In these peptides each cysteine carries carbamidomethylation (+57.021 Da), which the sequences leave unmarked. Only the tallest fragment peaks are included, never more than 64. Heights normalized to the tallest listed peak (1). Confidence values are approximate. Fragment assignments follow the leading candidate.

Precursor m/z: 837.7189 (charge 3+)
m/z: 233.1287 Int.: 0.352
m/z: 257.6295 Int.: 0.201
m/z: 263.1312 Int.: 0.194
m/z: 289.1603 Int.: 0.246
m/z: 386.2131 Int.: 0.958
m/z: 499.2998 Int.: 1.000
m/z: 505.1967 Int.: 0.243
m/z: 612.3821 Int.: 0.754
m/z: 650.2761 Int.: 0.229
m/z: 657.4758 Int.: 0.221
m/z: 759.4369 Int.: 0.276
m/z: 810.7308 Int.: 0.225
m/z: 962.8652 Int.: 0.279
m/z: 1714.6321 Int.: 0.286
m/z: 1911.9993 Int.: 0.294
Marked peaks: 289.1603 [y2 +NR], 386.2131 [y3 +P], 499.2998 [y4 +L], 612.3821 [y5 +I], 759.4369 [y6 +F]
First choice: VADYNNGEGAQPYDEEFILPNR (prob. 60%)

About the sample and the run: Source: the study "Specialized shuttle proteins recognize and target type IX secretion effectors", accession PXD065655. The sample comes from Flavobacterium johnsoniae. Sample conditions: strain: CJ1827 (streptomycin-resistant derivative of ATCC 17061); material: cell lysate; medium: Casitone Yeast Extract (CYE); extract: anti-GFP co-immunoprecipitation after DSSO cross-linking. Protein digestion was performed with trypsin. Instrument | Q Exactive Plus. Processing: isotope clusters collapsed and converted to charge 1; other peaks left as measured.